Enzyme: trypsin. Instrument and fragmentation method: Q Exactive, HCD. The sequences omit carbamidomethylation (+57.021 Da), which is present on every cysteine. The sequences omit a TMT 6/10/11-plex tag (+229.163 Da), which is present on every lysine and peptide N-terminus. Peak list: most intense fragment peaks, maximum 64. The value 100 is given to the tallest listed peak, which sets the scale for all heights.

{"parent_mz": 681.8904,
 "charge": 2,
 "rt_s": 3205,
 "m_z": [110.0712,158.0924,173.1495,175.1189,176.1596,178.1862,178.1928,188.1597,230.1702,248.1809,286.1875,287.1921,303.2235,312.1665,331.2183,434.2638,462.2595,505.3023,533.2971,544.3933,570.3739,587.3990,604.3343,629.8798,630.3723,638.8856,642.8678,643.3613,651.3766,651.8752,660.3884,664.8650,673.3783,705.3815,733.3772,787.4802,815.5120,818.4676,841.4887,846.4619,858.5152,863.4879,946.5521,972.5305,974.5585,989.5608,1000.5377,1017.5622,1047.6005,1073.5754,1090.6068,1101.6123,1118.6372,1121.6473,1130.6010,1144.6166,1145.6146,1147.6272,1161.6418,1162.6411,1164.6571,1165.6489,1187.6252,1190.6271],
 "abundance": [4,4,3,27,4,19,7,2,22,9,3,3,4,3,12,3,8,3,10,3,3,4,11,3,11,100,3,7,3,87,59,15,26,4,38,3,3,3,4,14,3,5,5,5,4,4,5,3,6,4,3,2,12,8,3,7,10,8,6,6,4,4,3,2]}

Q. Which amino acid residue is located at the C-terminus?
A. Residue: arginine (R).

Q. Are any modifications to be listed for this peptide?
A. Negative.

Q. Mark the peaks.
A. 733.3772 b5 | 175.1189 y1 | 673.3783 precursor-NH3++ | 230.1702 intact tag | 331.2183 b1 | 604.3343 b4 | 533.2971 b3 | 462.2595 b2 | 158.0924 y1-NH3 | 303.2235 a1 | 705.3815 a5 | 434.2638 a2 | 505.3023 a3

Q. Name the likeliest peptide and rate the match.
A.
1) TMAAEVLSRR (probable)

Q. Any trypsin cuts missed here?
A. n = 1; after R9.

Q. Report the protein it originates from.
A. BOS complex subunit NCLN (NCLN, Q969V3), residues 74 to 83.

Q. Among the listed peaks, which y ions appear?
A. y1.